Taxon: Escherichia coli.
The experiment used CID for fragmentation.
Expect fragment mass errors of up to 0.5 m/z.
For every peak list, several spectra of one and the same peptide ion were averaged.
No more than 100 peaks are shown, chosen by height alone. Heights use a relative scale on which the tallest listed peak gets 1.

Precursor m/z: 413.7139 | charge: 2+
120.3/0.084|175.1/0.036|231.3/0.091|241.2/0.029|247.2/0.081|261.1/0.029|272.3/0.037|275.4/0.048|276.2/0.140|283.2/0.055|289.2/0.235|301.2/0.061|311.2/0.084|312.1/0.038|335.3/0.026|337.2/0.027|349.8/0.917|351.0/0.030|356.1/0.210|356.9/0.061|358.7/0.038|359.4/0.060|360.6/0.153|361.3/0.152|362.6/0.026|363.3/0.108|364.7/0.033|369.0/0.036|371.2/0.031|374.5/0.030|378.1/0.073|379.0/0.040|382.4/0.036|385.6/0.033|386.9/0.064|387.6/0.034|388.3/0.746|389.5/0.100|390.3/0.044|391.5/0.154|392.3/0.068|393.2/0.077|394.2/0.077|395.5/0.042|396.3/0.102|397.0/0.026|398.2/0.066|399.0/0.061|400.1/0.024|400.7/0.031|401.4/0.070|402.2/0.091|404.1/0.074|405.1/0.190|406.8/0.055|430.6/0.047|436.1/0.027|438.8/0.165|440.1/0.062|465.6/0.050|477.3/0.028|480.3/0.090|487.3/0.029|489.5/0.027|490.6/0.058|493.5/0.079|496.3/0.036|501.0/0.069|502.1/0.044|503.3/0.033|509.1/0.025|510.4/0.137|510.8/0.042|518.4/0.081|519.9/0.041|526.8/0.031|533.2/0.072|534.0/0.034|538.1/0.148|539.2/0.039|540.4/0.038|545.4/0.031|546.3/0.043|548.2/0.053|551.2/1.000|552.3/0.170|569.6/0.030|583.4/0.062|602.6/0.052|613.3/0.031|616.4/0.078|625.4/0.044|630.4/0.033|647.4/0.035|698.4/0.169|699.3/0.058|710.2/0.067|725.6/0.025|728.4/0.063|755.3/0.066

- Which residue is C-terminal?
  Arginine (R).

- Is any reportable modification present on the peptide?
  No modifications to list.

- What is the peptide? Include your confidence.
  AGFYVNR
Reliability: 99%

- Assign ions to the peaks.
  {"551.2": "y4", "349.8": "y5(2+)", "388.3": "y3", "289.2": "y2", "552.3": "y4 M+1", "698.4": "y5", "276.2": "b3", "699.3": "y5 M+1", "175.1": "y1", "371.2": "y3-NH3"}

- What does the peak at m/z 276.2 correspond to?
  Ion b3 is the peak at m/z 276.2: the first 3 residues (AGF), charge 1+.

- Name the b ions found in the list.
  b3.

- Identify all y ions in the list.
  y1, y2, y3, y4 and y5.

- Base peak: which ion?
  m/z 551.2 is assigned as y4, that is, the last 4 residues (YVNR), charge 1+.